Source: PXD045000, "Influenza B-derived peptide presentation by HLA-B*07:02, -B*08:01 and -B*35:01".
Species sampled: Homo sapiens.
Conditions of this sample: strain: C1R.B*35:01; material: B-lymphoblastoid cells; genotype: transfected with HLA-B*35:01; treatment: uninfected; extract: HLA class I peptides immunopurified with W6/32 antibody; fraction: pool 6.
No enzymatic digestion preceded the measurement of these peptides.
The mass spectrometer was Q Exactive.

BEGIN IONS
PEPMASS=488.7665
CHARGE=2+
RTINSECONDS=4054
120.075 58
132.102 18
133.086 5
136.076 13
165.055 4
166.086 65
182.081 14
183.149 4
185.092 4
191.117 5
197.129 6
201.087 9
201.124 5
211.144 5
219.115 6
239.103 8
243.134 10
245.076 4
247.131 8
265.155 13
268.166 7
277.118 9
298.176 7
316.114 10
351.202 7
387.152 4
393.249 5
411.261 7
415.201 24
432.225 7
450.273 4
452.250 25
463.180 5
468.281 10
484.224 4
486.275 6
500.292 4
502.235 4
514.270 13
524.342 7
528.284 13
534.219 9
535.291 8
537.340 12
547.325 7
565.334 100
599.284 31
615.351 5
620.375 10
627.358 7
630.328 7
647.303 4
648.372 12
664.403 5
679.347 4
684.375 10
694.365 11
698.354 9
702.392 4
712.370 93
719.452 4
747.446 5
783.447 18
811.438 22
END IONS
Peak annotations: 166.086 = y1, 265.155 = y2, 679.347 = y6, 211.144 = b2, 298.176 = b3, 452.250 = b5, 565.334 = b6, 712.370 = b7, 811.438 = b8, 615.351 = y6-CH4SO, 547.325 = b6-H2O, 648.372 = b7-CH4SO, 694.365 = b7-H2O, 183.149 = a2, 537.340 = a6, 684.375 = a7, 783.447 = a8, 185.092 = int PS, 268.166 = int PGL, 415.201 = int PGLM[Oxidation], 514.270 = int PGLM[Oxidation]V, 599.284 = int PSPGLM[Oxidation]
First choice: IPSPGLM[Oxidation]VF, probability 99%
Calculated monoisotopic mass: 975.5099 Da | Cleavages seen: 6 of 8 | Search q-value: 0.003 | Precursor neutral mass: 975.518 Da | Order not shown by the fragments: I1-P2, P4-G5